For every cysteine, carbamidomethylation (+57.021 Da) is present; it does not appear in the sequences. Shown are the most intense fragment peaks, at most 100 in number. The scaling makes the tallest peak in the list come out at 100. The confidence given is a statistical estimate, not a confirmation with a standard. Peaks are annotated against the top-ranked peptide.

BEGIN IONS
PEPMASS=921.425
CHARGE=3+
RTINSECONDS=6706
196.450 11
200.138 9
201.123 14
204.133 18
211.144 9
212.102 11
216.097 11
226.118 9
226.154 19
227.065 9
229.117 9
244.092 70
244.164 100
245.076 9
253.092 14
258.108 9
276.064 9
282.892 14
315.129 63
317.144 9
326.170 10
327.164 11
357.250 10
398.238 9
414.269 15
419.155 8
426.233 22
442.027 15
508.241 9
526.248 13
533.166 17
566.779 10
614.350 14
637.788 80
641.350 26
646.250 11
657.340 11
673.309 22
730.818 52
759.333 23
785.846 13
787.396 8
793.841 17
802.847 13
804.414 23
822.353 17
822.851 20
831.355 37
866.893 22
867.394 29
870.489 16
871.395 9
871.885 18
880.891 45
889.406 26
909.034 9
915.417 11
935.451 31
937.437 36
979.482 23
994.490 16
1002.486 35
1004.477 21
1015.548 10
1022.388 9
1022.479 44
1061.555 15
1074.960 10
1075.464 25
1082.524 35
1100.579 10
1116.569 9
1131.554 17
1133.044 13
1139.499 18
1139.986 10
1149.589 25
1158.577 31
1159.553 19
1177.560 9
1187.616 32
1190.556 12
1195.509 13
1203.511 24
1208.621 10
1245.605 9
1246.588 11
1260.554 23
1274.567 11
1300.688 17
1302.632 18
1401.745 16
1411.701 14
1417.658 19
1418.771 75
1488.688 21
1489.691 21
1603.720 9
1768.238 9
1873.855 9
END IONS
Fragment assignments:
mz,ion
211.144,internal LP
216.097,internal DQ-CO
226.154,y2-H2O
244.092,internal DQ
244.164,y2
253.092,internal HD
258.108,internal QE
276.064,internal CD
357.250,y3
533.166,internal CDQE
614.350,y5
637.788,b10^2
641.350,b5
673.309,b11^2
730.818,b12^2
759.333,b13^2
793.841,b14-H2O^2
802.847,b14^2
804.414,b6
822.353,b15-H2O^2
822.851,b15-NH3^2
831.355,b15^2
871.395,y7-H2O
871.885,b16-H2O^2
880.891,b16^2
889.406,y7
915.417,p-H2O^3
935.451,b7
937.437,b17^2
994.490,a8
1002.486,y8
1004.477,b8-H2O
1022.479,b8
1074.960,b19^2
1075.464,b19^2+i
1131.554,a9
1158.577,y10
1159.553,b9
1203.511,b21^2
1245.605,y11
1274.567,b10
1302.632,y12
1417.658,y13
1488.688,y14
1489.691,y14+i
1603.720,y15
1873.855,b17
Best candidate: RWQGIYMSHDADGSGVICDQELPK
Conf.: 99%
Lower-ranked matches: none close
Elemental formula: C118H180N34O39S2; Backbone bonds with an ion: 16 of 23; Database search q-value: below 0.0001; Protein's organism: Sparus aurata; Precursor neutral mass: 2761.253 Da; Order taken from the database: R1-I5, C18-D19, Q20-E21, P23-K24

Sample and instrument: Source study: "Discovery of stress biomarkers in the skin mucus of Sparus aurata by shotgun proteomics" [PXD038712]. Material from Sparus aurata was analysed. Proteolysis: trypsin. The measurements were made on Q Exactive.